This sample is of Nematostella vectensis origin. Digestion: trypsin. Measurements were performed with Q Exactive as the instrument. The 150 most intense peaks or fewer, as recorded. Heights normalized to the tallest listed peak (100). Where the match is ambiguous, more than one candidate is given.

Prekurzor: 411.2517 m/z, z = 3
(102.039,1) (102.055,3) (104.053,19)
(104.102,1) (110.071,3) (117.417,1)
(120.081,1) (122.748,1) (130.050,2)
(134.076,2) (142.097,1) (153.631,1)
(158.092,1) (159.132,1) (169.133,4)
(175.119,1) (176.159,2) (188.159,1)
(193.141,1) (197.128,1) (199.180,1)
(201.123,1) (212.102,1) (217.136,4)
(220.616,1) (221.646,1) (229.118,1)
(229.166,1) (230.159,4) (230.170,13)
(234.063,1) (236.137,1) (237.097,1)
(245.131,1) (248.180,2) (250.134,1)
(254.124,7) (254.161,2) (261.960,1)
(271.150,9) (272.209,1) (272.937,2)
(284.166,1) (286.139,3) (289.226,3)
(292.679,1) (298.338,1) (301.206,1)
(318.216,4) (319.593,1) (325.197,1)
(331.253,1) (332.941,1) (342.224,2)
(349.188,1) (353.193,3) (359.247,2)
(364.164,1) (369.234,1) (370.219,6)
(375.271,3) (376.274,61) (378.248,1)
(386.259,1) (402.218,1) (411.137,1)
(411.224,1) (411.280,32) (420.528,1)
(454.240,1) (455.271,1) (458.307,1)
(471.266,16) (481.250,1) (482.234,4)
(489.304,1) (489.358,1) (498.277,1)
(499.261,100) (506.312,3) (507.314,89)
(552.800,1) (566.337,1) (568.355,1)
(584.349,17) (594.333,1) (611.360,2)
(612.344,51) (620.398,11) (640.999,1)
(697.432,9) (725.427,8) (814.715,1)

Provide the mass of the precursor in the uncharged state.
Multiplying (m/z − 1.00728) by 3 gives a neutral mass of 1230.733 Da.

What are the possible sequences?
NRVEIIMK(+229.16)
Confidence: secure

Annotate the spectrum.
499.261 → b4
507.314 → y2
376.274 → y1
612.344 → b5
104.053 → immonium M
584.349 → a5
471.266 → a4
230.170 → cleaved tag
620.398 → y3
271.150 → b2
697.432 → a6
725.427 → b6
254.124 → b2-NH3
370.219 → b3
482.234 → b4-NH3
217.136 → internal IM-CO
353.193 → b3-NH3
102.055 → immonium E
342.224 → a3
254.161 → y2^2+
359.247 → y1-NH3
250.134 → b4^2+
201.123 → internal VE-CO
229.118 → internal VE
481.250 → b4-H2O
489.304 → y2-H2O
594.333 → b5-H2O
245.131 → internal IM

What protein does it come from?
EF-hand domain-containing protein (NEMVEDRAFT_v1g131227, A7STK5), residues 112 to 119.

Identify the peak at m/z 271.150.
m/z 271.150 is identified as b2, representing the first 2 residues (NR), charge 1+.

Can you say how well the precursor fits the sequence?
A theoretical m/z of 411.2513 puts the error at +0.9 ppm.

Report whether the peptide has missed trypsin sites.
1 altogether: after R2.